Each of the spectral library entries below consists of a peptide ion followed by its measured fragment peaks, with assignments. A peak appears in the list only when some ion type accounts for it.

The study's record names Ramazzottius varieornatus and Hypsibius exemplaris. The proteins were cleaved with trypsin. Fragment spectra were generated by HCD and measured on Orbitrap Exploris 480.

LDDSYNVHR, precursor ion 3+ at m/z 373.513
136.076|100 imm Y
175.072|15 int DS-28
175.119|62 y1
185.057|29 int DS-18
201.124|61 a2
203.067|30 int DS
229.120|17 b2
231.062|36 int DD
295.151|10 y2-17
300.083|20 int DDS-18
312.179|62 y2
318.094|10 int DDS
344.680|19 y5^2
388.199|41 y6^2
411.246|45 y3
445.713|17 y7^2
503.224|30 y8^2
508.264|21 y4-17
525.291|91 y4
688.356|43 y5
775.388|39 y6
Posterior probability: 99%

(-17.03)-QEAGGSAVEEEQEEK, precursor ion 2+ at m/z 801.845
276.154|10 y2
312.119|25 b3
369.140|29 b4
398.166|10 a5
405.201|12 y3
426.161|57 b5
495.182|47 b6-18
513.193|14 b6
533.260|15 y4
566.225|43 b7-18
644.286|8 y5-18
662.300|21 y5
791.342|34 y6
920.387|100 y7
1019.450|61 y8
1090.493|49 y9
1177.530|10 y10
1234.546|10 y11
Posterior probability: 99%

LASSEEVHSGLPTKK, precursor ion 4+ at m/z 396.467
157.133|100 a2
185.128|58 b2
434.259|30 y8^2
473.310|38 y4
483.788|23 y9^2
603.829|28 y11-18^2
612.835|47 y11^2
643.415|17 y6
656.346|67 y12^2
699.867|30 y13^2
700.370|31 y13^2 iso1
730.447|40 y7
867.512|34 y8
Posterior probability: 99%

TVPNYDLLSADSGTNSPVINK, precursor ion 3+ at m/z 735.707
159.076|7 int SA
169.133|4 int VP-28
173.128|100 a2
184.109|3 int PN-28
197.129|6 int VP
201.124|25 b2
212.103|23 int PN
243.146|4 y2-18
244.130|4 y2-17
261.156|38 y2
274.104|11 int SAD
284.161|3 int SPV
310.213|3 int PVI
374.240|18 y3
375.167|14 int PNY
393.140|3 int NYD
456.250|3 y9-18^2
490.193|33 int PNYD
499.769|3 y10-18^2
557.276|4 b5-18
570.361|32 y5
575.285|9 b5
603.278|27 int PNYDL
657.398|16 y6
690.313|3 b6
716.362|22 int PNYDLL
754.419|3 y7-17
771.438|16 y7
785.385|10 b7-18
803.393|12 b7
872.490|9 y8
898.459|3 b8-18
911.495|3 y9-18
912.492|5 y9-17
929.505|19 y9
994.490|3 y19-17^2
998.530|6 y10-18
1003.504|4 b9
1016.542|15 y10
1113.560|6 y11-18
1114.545|5 y11-17
1131.565|14 y11
1184.599|4 y12-18
1202.606|8 y12
1271.627|5 y13-18
1272.621|6 y13-17
1289.634|14 y13
1402.721|4 y14
Posterior probability: 99%